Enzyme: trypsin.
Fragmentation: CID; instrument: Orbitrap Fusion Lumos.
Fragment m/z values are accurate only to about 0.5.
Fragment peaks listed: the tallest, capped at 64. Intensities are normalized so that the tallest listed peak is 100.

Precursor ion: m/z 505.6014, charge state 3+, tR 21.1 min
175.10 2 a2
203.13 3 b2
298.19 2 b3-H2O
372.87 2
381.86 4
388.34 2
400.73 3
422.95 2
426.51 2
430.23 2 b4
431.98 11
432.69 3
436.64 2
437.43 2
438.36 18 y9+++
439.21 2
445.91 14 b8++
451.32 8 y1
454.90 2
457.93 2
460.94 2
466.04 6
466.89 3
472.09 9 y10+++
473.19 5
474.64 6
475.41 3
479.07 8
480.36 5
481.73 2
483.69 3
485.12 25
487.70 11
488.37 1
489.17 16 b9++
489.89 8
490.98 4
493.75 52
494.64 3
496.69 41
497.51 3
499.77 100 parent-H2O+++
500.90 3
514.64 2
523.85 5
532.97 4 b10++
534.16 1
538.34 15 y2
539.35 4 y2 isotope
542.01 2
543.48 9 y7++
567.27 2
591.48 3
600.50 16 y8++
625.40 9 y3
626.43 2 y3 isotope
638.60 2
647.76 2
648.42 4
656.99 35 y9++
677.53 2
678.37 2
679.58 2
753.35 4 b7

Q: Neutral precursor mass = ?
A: 1513.782 Da, i.e. (m/z − 1.00728) × 3.

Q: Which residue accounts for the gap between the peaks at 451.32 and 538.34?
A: Difference 87.02, in line with serine (S) (residue mass 87.03).

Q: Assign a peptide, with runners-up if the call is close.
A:
* TTLNHADHSSK[TMTpro] - 0.99

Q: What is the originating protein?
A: EH domain-binding protein 1 (EHBP1, Q8NDI1), residues 794 to 804.

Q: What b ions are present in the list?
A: b2, b4, b7, b8, b9 and b10.

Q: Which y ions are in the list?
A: y1, y2, y3, y7, y8, y9 and y10.

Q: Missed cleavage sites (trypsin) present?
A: No missed sites.